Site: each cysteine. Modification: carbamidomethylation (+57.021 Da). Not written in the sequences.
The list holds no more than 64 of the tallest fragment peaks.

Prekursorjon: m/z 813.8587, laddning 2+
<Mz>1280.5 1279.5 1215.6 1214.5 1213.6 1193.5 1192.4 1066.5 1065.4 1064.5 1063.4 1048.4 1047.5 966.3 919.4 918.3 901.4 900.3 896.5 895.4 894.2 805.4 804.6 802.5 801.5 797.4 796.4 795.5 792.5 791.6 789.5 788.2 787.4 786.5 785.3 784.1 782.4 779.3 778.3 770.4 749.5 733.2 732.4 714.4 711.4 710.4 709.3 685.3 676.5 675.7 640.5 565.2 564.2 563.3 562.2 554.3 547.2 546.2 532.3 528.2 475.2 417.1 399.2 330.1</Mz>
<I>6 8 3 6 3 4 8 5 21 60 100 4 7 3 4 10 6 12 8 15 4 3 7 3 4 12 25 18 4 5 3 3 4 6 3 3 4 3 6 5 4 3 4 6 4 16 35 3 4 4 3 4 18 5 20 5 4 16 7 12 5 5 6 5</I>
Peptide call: EFASEPAWFGNTDR, 0.99
Modified residues: none
Explained intensity: 67%
Measured neutral mass: 1625.703 Da
Ion assignments: b3-H2O = 330.1, b4-H2O = 417.1, y9²⁺ = 532.3, b5-H2O = 546.2, y5 = 562.2, y5 13C = 563.3, b5 = 564.2, b5 13C = 565.2, y6 = 709.3, y6 13C = 710.4, b7 = 732.4, y7 = 895.4, y7 13C = 896.5, b8-H2O = 900.3, b8-H2O 13C = 901.4, b8 = 918.3, b8 13C = 919.4, y8 = 966.3, b9-H2O = 1047.5, b9-H2O 13C = 1048.4, y9 = 1063.4, y9 13C = 1064.5, b9 = 1065.4, b9 13C = 1066.5, y10 = 1192.4, y10 13C = 1193.5, y11 = 1279.5, y11 13C = 1280.5

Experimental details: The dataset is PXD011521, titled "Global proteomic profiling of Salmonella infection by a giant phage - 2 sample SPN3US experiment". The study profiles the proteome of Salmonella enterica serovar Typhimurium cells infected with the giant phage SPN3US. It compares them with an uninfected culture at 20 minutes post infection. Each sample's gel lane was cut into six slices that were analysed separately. The sample was digested using trypsin. Source instrument: LTQ Orbitrap Velos. MS2 resolution: low (0.5 m/z tolerance).